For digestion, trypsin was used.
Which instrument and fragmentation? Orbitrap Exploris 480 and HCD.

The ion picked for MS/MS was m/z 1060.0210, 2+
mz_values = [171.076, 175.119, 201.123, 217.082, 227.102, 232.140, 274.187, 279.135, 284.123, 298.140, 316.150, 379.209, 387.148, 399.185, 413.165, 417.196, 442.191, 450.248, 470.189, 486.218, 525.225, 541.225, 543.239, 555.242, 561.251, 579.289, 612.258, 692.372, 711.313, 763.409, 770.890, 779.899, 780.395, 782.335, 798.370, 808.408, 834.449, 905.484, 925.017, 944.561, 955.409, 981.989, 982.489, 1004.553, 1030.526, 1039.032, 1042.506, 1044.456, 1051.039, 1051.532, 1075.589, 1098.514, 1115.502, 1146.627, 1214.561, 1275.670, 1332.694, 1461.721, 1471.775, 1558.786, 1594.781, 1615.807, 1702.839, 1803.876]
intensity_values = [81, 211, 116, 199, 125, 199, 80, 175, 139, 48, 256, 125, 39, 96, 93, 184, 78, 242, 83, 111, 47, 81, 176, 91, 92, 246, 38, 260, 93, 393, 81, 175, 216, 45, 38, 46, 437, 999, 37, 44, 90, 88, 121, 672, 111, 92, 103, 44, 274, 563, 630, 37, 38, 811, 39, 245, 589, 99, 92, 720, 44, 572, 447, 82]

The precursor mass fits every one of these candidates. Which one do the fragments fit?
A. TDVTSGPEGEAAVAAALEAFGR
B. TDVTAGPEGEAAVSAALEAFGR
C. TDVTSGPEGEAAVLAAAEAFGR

A = TDVTSGPEGEAAVAAALEAFGR. Compare the matched b and y ions: 27 for A, 13 for B and 25 for C.

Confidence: very high
Explained peaks:
* 905.484 = y9
* 1146.627 = y12
* 1558.786 = y16
* 1004.553 = y10
* 1075.589 = y11
* 1332.694 = y14
* 1615.807 = y17
* 1702.839 = y18
* 834.449 = y8
* 763.409 = y7
* 692.372 = y6
* 316.150 = b3
* 579.289 = y5
* 1275.670 = y13
* 450.248 = y4
* 780.395 = y16^2+ 13C
* 175.119 = y1
* 232.140 = y2
* 217.082 = b2
* 417.196 = b4
* 543.239 = b6-H2O
* 779.899 = y16^2+
* 284.123 = internal-GPE
* 379.209 = y3
* 227.102 = internal-PE
* 201.123 = internal-VT
* 486.218 = b5-H2O
* 1461.721 = y15
* 399.185 = b4-H2O
* 413.165 = internal-PEGE
* 561.251 = b6
* 555.242 = internal-PEGEAA
* 955.409 = b10-H2O
* 1803.876 = y19
* 770.890 = y16-H2O^2+
* 298.140 = b3-H2O
* 808.408 = y17^2+
* 1044.456 = b11
* 1214.561 = b13
* 387.148 = internal-EGEA